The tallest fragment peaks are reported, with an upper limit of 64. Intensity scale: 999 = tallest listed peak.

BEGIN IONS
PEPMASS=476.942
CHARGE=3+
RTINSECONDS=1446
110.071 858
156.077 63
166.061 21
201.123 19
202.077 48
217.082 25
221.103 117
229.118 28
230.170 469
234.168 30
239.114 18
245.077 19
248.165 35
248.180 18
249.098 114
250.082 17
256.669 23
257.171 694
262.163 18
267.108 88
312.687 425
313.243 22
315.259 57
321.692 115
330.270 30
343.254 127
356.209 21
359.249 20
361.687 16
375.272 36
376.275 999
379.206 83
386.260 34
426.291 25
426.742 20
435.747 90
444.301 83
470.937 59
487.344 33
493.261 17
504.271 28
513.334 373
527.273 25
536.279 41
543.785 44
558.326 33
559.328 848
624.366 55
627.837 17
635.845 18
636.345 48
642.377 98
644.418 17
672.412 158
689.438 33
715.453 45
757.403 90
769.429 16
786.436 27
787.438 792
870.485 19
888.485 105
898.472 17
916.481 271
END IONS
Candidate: (tmt)-LTDLDEHK(tmt)
Estimated probability: 99%
Formula: C57[13C]8H107N13[15N]2O20
Theoretical neutral mass: 1427.8026 Da
Intensity explained: 89%
Bond coverage: 7 of 7
Measured neutral mass: 1427.804 Da
Peak assignments:
  376.275 y1
  513.334 y2
  257.171 y2²⁺
  642.377 y3
  321.692 y3²⁺
  757.403 y4
  379.206 y4²⁺
  870.485 y5
  435.747 y5²⁺
  493.261 y6²⁺
  543.785 y7²⁺
  343.254 b1
  444.301 b2
  559.328 b3
  672.412 b4
  787.438 b5
  916.481 b6
  527.273 b7²⁺
  359.249 y1-NH3
  624.366 y3-H2O
  312.687 y3-H2O²⁺
  426.742 y5-H2O²⁺
  426.291 b2-H2O
  769.429 b5-H2O
  898.472 b6-H2O
  315.259 a1
  644.418 a4
  888.485 a6
  470.937 parent-H2O³⁺
  201.123 DL-CO internal
  217.082 TD internal
  229.118 DL internal
  239.114 EH-CO internal
  245.077 DE internal
  249.098 EH-H2O internal
  267.108 EH internal
  110.071 imm(H)
  230.170 intact tag

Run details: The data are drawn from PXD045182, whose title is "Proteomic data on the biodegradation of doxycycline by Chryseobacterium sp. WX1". Taxon: Chryseobacterium sp. P567. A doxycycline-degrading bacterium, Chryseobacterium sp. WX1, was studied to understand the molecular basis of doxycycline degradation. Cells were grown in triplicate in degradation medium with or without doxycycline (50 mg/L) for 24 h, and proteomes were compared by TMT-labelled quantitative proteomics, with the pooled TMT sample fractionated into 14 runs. Sample details: strain: WX1; material: cells; time: 24 h; medium: doxycycline degradation medium. The peptides result from digestion with trypsin. The instrument in this experiment was Orbitrap Exploris 480; ions were fragmented by HCD.